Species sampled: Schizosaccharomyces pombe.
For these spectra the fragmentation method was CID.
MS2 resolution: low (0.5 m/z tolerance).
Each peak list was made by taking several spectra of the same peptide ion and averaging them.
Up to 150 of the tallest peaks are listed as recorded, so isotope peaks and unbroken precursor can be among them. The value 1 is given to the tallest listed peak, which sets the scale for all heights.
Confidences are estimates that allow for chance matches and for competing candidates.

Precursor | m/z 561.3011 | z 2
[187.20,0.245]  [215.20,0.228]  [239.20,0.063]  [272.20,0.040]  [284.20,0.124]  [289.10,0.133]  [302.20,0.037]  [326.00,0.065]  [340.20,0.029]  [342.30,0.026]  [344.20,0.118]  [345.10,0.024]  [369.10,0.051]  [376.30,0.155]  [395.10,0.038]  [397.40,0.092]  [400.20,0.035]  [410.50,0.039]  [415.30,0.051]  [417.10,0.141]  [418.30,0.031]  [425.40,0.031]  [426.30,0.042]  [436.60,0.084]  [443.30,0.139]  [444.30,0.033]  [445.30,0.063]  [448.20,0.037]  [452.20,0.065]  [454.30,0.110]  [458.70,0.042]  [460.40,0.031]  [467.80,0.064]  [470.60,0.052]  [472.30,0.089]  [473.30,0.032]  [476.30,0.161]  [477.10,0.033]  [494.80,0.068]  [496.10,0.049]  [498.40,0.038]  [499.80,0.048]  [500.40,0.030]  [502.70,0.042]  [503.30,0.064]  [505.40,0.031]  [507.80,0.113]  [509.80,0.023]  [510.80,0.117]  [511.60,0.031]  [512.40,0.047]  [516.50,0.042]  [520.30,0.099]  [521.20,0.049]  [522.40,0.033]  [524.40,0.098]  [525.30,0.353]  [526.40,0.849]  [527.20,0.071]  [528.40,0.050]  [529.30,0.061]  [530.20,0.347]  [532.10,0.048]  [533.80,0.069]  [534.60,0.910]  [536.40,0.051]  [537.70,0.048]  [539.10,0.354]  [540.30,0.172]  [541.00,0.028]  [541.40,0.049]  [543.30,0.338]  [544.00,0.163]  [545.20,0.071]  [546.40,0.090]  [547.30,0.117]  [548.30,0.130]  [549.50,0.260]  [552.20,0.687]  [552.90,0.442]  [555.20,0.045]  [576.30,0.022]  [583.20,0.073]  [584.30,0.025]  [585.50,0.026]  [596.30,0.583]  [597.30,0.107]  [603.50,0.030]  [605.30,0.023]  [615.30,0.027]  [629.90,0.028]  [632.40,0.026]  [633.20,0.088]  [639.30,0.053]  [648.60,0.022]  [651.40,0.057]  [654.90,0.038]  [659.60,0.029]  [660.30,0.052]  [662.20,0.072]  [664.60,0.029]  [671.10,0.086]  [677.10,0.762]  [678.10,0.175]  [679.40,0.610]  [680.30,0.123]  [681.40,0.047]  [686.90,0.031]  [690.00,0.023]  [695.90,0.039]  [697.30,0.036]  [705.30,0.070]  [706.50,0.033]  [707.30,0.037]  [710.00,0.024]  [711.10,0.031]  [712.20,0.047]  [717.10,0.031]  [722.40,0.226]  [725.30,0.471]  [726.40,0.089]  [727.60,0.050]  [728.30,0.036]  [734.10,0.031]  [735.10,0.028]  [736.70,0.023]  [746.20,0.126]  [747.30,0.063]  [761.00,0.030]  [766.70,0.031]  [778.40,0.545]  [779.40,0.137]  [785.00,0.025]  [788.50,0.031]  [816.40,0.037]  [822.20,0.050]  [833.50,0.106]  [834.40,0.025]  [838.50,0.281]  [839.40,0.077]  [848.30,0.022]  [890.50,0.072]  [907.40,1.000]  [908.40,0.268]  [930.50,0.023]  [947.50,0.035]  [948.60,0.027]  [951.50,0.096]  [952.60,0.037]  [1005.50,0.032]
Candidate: VAILEGYSNR (99%)
Modified residues: none
Chemical formula: C49H80N14O16
Monoisotopic mass: 1120.5877 Da
Bond coverage: 8 of 9
Protein match: E3 ubiquitin-protein ligase brl1 (brl1, Q1MTQ0)
Protein's organism: Schizosaccharomyces pombe
Residues the ladder does not order: V1-A2
Fragment ions:
- 284.20: b3
- 289.10: y2
- 376.30: y3
- 397.40: b4
- 476.30: y8^2+
- 526.40: b5
- 539.10: y4
- 552.20: precursor-H2O^2+
- 596.30: y5
- 597.30: y5 isotope
- 725.30: y6
- 726.40: y6 isotope
- 833.50: b8
- 834.40: b8 isotope
- 838.50: y7
- 839.40: y7 isotope
- 930.50: b9-NH3
- 947.50: b9
- 948.60: b9 isotope
- 951.50: y8
- 952.60: y8 isotope